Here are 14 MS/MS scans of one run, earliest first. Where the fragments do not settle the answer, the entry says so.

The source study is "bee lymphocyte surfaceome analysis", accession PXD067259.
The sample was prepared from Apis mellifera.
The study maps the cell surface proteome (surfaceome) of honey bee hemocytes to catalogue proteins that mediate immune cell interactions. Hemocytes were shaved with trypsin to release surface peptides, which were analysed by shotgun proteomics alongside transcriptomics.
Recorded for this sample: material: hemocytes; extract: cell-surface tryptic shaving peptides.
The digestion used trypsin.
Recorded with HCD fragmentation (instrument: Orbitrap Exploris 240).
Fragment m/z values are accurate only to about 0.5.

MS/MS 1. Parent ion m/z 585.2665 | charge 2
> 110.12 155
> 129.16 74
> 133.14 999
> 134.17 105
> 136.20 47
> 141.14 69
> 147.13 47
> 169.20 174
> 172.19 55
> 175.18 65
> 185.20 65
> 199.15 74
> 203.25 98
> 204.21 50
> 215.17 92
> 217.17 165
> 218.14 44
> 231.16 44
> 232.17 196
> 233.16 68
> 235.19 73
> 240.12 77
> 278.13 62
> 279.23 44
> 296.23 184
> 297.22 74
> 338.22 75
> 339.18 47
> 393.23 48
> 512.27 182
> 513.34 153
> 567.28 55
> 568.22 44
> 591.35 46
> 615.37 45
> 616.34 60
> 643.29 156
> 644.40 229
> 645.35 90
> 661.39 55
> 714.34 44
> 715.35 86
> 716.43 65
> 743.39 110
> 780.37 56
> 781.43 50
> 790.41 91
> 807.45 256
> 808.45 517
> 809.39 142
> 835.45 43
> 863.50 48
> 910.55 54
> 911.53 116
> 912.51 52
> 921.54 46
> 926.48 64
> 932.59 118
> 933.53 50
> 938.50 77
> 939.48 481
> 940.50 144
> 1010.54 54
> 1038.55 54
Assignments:
Imm-H: 110.12
y1: 133.14
b2-H2O: 141.14
y2-NH3: 215.17
y2: 232.17
b3-H2O: 278.13
b3: 296.23
b4: 393.23
b6: 591.35
b8: 807.45
b9: 938.50
Possible sequences:
1) ASHPPTSEMVN - 99%
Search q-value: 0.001
Source protein: Histone H1 (725238, A0A7M7GF69)
Taxon: Apis mellifera
Precursor neutral mass: 1168.518 Da

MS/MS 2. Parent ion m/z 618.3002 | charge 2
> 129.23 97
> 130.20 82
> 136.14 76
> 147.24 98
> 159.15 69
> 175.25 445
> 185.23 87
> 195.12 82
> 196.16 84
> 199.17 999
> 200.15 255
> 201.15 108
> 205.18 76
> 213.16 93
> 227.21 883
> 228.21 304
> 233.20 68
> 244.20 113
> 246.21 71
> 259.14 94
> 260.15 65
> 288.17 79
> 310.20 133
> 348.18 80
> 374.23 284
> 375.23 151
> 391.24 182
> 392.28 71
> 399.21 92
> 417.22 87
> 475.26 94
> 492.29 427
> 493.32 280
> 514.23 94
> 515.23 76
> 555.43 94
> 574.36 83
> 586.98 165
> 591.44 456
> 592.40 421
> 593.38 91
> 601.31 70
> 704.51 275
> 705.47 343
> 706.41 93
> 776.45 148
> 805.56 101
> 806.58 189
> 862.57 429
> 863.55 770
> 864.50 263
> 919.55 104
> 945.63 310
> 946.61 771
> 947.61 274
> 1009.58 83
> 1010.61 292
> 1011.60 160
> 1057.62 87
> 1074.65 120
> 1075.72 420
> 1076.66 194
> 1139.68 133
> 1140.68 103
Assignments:
y1: 175.25
a2: 199.17
b2: 227.21
b3: 374.23
y3: 391.24
y4-NH3: 475.26
y4: 492.29
b5-H2O: 514.23
y5-NH3: 574.36
y5: 591.44
y6: 704.51
y7: 805.56
y8: 862.57
y9: 1009.58
Possible sequences:
1) PEM[+15.9949]GTIVTSER - 99%
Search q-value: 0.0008
Source protein: Microsomal triglyceride transfer protein large subunit (551250, A0A7M7R9P8)
Taxon: Apis mellifera
Precursor neutral mass: 1234.586 Da

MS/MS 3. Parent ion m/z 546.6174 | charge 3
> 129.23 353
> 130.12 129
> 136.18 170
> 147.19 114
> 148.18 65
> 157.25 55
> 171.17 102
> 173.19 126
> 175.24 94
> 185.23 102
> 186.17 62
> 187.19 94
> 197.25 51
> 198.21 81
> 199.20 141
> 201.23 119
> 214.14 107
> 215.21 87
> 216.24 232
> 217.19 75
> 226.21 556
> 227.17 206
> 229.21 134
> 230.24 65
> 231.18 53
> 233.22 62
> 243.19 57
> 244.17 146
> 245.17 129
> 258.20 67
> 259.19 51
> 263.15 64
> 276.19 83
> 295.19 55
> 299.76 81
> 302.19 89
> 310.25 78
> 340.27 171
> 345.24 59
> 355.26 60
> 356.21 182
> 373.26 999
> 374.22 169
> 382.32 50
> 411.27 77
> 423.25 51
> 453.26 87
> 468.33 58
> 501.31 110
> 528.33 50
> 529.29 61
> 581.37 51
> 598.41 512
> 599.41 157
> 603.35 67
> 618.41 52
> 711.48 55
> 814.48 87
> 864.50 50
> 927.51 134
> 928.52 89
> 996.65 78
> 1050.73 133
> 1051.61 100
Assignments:
b2: 129.23
b4^2: 187.19
a3: 216.24
b3-H2O: 226.21
b3: 244.17
y2-H2O: 258.20
y2: 276.19
y5^2: 299.76
a4: 345.24
y3 or b4: 373.26
y8-H2O^2: 468.33
y4: 501.31
y5: 598.41
y5 M+1: 599.41
y6: 711.48
b8: 814.48
b9: 927.51
b9 M+1: 928.52
y9: 1050.73
y9 M+1: 1051.61
Possible sequences:
1) AGDESKPELLPKPQE - 99%
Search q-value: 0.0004
Precursor neutral mass: 1636.830 Da

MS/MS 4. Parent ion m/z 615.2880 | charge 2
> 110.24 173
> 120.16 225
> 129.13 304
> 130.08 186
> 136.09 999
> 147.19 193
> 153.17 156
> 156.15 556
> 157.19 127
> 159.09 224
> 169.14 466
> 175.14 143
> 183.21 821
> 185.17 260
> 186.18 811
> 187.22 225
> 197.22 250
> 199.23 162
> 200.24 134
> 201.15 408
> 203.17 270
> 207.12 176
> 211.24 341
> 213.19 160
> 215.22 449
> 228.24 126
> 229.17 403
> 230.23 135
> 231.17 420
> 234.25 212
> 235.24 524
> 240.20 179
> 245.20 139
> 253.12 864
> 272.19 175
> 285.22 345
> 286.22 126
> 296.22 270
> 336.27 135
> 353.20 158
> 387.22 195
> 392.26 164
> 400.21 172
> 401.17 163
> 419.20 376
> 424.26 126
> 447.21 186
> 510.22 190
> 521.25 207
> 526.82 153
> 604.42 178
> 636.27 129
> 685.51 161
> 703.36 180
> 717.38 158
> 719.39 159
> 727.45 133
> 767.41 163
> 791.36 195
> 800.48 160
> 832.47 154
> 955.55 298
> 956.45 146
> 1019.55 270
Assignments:
Imm-H: 110.24
Imm-Y: 136.09
y1: 156.15
a2: 183.21
b2: 211.24
y2-H2O: 235.24
y2: 253.12
y3: 400.21
y6: 791.36
y8: 1019.55
Possible sequences:
1) LPPMYEVM[+15.9949]PH - 95%
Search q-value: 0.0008
Source protein: Hexamerin 70b (Hex70b, Q6J4Q1)
Taxon: Apis mellifera
Precursor neutral mass: 1228.561 Da

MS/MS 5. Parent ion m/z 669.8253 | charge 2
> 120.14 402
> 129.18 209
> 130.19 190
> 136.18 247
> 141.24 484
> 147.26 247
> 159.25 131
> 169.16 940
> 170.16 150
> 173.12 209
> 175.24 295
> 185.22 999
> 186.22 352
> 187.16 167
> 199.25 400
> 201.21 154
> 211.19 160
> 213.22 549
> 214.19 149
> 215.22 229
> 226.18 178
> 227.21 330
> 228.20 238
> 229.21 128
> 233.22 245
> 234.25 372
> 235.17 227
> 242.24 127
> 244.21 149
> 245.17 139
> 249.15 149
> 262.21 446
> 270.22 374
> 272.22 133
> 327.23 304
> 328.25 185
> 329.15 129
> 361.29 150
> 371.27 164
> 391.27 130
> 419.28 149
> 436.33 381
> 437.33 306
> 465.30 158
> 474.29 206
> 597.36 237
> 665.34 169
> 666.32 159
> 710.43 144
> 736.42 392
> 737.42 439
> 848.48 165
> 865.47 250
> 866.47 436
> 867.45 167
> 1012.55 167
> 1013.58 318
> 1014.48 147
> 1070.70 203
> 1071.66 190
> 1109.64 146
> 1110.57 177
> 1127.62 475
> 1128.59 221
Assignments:
Imm-F: 120.14
y1: 175.24
a2: 185.22
b2: 213.22
y2-NH3: 272.22
b3: 327.23
y3-NH3: 419.28
y3: 436.33
b4: 474.29
y5: 665.34
y6: 736.42
y7: 865.47
y8: 1012.55
Possible sequences:
1) VLNFEANDFNR - 99%
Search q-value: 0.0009
Source protein: Apolipophorins (LOC408961, A0A7M7SQ18)
Taxon: Apis mellifera
Precursor neutral mass: 1337.636 Da

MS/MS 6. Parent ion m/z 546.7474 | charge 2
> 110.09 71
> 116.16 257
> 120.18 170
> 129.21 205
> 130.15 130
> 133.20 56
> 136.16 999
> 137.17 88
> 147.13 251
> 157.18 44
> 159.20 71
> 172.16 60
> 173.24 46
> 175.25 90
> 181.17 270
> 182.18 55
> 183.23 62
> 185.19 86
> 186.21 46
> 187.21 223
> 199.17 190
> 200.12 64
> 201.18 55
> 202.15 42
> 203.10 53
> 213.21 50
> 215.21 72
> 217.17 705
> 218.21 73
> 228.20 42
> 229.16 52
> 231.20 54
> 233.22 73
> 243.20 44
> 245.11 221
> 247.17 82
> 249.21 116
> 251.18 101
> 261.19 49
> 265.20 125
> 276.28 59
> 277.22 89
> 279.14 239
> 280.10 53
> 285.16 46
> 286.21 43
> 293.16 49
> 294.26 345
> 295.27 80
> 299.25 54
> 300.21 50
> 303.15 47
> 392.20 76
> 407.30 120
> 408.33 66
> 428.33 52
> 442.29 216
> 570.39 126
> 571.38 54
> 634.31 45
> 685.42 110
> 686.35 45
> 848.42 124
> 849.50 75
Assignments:
Imm-F: 120.18
y1-H2O: 129.21
Imm-Y: 136.16
y1: 147.13
a2: 217.17
b2: 245.11
y2-H2O: 276.28
y2-NH3: 277.22
y2: 294.26
y3: 407.30
y4: 570.39
y4 M+1: 571.38
y5: 685.42
y6: 848.42
y6 M+1: 849.50
Possible sequences:
1) DEYDYLFK - 99%
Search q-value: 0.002
Source protein: Ras-related protein Rab-11A (551603, A0A7M7GQS0)
Taxon: Apis mellifera
Precursor neutral mass: 1091.480 Da

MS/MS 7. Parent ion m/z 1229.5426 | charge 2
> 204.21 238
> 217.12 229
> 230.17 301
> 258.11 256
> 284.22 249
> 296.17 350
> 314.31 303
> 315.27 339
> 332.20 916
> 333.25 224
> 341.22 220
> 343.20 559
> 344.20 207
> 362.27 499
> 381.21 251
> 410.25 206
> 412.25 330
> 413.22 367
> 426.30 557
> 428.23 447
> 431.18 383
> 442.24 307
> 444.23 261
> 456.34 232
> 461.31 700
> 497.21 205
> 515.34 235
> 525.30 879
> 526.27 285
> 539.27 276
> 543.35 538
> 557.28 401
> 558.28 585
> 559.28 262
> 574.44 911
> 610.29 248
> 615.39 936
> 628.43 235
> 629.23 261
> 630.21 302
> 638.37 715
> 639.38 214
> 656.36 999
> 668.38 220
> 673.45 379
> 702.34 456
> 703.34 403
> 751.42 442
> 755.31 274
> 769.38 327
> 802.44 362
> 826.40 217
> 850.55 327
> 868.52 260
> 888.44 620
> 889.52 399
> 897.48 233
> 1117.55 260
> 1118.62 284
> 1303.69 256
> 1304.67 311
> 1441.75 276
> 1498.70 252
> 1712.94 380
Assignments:
b2: 217.12
y2-NH3: 258.11
y3: 332.20
b4-H2O: 343.20
y4-NH3: 444.23
y4: 461.31
b6-NH3: 515.34
y5: 558.28
y5 M+1: 559.28
y6: 615.39
b7-H2O: 629.23
b7-NH3: 630.21
y7: 702.34
y8: 888.44
y8 M+1: 889.52
y10: 1117.55
y11: 1303.69
Possible sequences:
1) SESGGNDVTLGHWNDWSGPEGQK as its M+1 isotope - 75%
2) SESGGNDVTLGHWN[+0.9840]DWSGPEGQK - 10%
Source protein: Glucosidase 2 subunit beta (552747, A0A7M7TFY7)
Taxon: Apis mellifera
Precursor neutral mass: 2457.071 Da (M+1 peak)

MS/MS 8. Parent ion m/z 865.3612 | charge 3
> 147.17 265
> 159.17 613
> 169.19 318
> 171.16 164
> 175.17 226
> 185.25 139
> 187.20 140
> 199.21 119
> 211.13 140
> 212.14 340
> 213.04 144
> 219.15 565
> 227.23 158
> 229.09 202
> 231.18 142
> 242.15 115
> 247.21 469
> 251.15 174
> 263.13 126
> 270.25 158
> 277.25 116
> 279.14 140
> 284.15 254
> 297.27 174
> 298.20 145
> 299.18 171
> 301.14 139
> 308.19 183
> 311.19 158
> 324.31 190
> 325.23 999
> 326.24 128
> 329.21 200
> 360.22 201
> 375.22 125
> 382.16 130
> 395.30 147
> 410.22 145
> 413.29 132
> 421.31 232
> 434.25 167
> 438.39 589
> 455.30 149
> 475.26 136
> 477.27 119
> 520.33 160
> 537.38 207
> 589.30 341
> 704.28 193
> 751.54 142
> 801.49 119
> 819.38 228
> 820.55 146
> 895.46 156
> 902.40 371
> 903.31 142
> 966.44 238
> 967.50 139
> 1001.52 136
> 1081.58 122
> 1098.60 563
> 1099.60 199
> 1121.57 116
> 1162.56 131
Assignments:
Imm-W: 159.17
y1: 175.17
a2: 219.15
b2: 247.21
a3: 382.16
b3: 410.22
y4: 475.26
y5: 589.30
y6: 704.28
y7: 819.38
y7 M+1: 820.55
y8: 966.44
y8 M+1: 967.50
y10: 1162.56
Possible sequences:
1) VFYSNNDYQWNPVM[+15.9949]DDNGNER as its M+1 isotope - 90%
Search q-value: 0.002
Source protein: Hemocytin isoform X1 (LOC411597, A0A7M7GRN2)
Taxon: Apis mellifera
Precursor neutral mass: 2593.062 Da (M+1 peak)

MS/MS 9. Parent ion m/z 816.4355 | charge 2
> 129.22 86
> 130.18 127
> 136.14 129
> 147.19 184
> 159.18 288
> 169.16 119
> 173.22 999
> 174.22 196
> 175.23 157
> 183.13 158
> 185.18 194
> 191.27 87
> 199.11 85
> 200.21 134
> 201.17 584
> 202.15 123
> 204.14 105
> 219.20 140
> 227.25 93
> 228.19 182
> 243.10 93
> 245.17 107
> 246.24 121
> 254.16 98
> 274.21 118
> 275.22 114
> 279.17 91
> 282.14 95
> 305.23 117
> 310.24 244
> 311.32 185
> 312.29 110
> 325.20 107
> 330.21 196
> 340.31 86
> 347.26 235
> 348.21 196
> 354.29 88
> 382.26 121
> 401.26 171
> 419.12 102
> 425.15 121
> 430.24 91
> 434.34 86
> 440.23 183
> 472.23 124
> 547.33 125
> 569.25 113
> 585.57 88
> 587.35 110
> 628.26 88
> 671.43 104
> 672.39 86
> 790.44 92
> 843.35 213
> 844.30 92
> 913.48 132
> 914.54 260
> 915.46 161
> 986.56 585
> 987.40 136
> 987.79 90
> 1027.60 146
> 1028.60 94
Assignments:
y1-H2O: 129.22
y1: 147.19
a2: 173.22
b2-H2O: 183.13
b2: 201.17
y2: 204.14
y3: 305.23
b3-H2O: 330.21
b4-H2O: 401.26
b4: 419.12
y4: 434.34
b5 or y5: 547.33
b6-H2O: 628.26
y7: 790.44
y9: 986.56
y9 M+1: 987.40
Possible sequences:
1) TVFAQVPVQDLETGK - 99%
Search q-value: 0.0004
Source protein: Very long-chain specific acyl-CoA dehydrogenase, mitochondrial (LOC412025, A0A7M7GP99)
Taxon: Apis mellifera
Precursor neutral mass: 1630.856 Da

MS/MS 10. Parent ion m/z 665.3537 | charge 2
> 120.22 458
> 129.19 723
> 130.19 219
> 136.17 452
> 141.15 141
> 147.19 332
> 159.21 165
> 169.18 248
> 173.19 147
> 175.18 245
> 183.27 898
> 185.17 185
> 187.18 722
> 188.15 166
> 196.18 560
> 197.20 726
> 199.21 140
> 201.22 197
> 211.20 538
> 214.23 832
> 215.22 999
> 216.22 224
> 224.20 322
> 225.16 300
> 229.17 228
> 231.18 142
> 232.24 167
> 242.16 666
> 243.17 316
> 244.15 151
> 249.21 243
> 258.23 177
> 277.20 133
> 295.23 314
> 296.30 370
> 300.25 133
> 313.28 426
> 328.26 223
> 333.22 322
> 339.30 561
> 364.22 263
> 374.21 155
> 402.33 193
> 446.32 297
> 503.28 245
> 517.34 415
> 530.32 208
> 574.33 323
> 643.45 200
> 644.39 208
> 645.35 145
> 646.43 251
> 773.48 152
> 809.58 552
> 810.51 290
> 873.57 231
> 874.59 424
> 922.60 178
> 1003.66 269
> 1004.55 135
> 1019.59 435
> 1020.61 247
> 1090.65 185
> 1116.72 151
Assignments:
y1: 175.18
a2: 187.18
b2-H2O: 197.20
y2-H2O: 214.23
b2: 215.22
y2: 232.24
a3: 300.25
b3: 328.26
y4: 402.33
y5: 530.32
y6: 643.45
y8: 873.57
Possible sequences:
1) DVLETEIQGLGR - 99%
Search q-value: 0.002
Source protein: Fumarylacetoacetate hydrolase domain-containing protein 2A isoform X1 (LOC410635, A0A7M7GA24)
Taxon: Apis mellifera
Precursor neutral mass: 1328.693 Da

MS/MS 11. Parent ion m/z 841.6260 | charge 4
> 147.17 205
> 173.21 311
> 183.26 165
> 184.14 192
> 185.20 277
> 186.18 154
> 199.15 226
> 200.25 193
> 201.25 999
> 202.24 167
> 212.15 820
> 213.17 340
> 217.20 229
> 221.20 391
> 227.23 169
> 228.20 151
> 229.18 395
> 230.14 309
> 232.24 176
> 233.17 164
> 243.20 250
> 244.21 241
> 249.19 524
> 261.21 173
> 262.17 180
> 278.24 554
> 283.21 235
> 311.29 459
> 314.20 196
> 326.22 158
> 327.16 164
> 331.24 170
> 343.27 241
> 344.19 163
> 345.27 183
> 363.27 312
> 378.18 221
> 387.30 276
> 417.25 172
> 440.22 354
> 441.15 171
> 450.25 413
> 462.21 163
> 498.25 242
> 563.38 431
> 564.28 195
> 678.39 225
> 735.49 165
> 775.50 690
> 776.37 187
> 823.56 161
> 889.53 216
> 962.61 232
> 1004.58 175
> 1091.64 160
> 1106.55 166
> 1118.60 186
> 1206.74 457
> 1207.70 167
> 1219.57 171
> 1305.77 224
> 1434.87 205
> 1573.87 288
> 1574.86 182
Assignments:
y1: 147.17
a2: 173.21
b2-H2O: 183.26
b2: 201.25
y2-NH3: 261.21
y2: 278.24
b6^2: 345.27
y4: 450.25
b4: 462.21
y5: 563.38
y5 M+1: 564.28
y6: 678.39
y7: 775.50
y7 M+1: 776.37
y8: 889.53
y9: 1004.58
y10: 1118.60
y11: 1219.57
b14: 1573.87
b14 M+1: 1574.86
Possible sequences:
1) ISFNINHTVDSESEPNVEMTNDNPDIGDMK as its M+1 isotope - 90%
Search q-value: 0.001
Source protein: Complement component 1 Q subcomponent-binding protein, mitochondrial (413762, A0A7M7R724)
Taxon: Apis mellifera
Precursor neutral mass: 3362.475 Da (M+1 peak)

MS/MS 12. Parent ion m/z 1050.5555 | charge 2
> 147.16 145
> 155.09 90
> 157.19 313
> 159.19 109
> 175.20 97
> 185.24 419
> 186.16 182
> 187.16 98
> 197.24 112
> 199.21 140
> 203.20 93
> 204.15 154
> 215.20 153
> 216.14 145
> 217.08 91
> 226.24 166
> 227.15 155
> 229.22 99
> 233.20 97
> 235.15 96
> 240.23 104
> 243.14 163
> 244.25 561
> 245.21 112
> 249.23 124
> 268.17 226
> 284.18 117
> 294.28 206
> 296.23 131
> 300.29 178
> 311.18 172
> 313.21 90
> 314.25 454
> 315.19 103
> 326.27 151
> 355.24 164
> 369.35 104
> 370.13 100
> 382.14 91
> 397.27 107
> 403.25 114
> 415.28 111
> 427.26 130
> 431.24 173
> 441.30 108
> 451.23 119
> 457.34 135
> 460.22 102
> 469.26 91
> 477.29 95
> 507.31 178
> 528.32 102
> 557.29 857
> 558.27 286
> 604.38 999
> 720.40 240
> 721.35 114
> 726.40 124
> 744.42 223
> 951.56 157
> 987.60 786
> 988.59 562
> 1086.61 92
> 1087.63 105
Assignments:
y1: 147.16
a2: 157.19
b2: 185.24
y2-H2O: 226.24
y2: 244.25
b3-H2O: 296.23
b3: 314.25
y3-H2O: 355.24
b4: 427.26
y4: 460.22
b5: 528.32
y5: 557.29
y5 M+1: 558.27
y6: 720.40
y6 M+1: 721.35
y9: 987.60
y9 M+1: 988.59
y10: 1086.61
Possible sequences:
1) ALELTNNGTVVPGLYPSEPK as its M+1 isotope - 99%
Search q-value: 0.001
Source protein: Probable splicing factor, arginine/serine-rich 7 (LOC727299, A0A7M7SQX5)
Taxon: Apis mellifera
Precursor neutral mass: 2099.096 Da (M+1 peak)

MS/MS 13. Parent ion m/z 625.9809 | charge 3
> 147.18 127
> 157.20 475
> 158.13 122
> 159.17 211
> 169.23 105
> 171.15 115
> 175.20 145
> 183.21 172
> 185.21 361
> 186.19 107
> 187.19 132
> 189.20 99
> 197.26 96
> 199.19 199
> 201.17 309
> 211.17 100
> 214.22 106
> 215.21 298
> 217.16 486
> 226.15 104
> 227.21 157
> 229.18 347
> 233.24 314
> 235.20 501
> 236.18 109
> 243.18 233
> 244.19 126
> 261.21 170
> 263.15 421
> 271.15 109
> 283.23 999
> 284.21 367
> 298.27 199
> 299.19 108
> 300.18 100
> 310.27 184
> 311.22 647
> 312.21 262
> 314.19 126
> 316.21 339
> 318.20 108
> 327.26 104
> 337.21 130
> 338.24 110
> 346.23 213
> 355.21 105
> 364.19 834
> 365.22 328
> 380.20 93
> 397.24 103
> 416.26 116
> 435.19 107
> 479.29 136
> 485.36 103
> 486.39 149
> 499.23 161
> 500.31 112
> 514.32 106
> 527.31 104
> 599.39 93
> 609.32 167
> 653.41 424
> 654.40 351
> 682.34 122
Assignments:
a2 or y1-H2O: 157.20
y1: 175.20
b2: 185.21
b3: 314.19
y3: 485.36
y8^2: 514.32
y5: 653.41
Possible sequences:
1) ALEIFSTSMKDPAFYR - 50%
Precursor neutral mass: 1874.921 Da

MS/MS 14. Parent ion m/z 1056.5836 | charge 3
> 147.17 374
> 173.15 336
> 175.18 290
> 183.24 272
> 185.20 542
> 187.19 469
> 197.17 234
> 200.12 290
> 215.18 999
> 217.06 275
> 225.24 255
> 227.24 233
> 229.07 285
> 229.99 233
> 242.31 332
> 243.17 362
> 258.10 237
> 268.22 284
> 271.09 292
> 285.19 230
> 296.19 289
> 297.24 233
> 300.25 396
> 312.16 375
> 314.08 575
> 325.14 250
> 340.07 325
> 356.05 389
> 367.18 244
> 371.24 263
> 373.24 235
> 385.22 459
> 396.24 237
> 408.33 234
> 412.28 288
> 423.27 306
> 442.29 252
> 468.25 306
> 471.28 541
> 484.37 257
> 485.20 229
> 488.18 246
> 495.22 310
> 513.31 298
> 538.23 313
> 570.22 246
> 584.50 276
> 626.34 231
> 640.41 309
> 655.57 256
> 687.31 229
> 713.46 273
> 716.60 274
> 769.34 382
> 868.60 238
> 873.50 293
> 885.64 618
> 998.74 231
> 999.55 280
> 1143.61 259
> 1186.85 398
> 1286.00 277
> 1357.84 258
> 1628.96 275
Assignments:
y1: 147.17
y3^2: 173.15
a2: 187.19
b2-H2O: 197.17
b2: 215.18
b3-H2O: 296.19
b3: 314.08
b4-H2O: 367.18
b4: 385.22
b5: 442.29
b6: 513.31
b7: 584.50
y8-NH3 or b10-H2O: 868.60
y8: 885.64
y9: 998.74
b12: 1143.61
y11: 1186.85
y12: 1286.00
Possible sequences:
1) TLVAGAASSQEQLAVAAQNAVSTIVQLAEVVK as its M+1 isotope - 90%
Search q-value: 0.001
Source protein: Talin-1 isoform X5 (LOC551272, A0A7M7MTG3)
Taxon: Apis mellifera
Precursor neutral mass: 3166.729 Da (M+1 peak)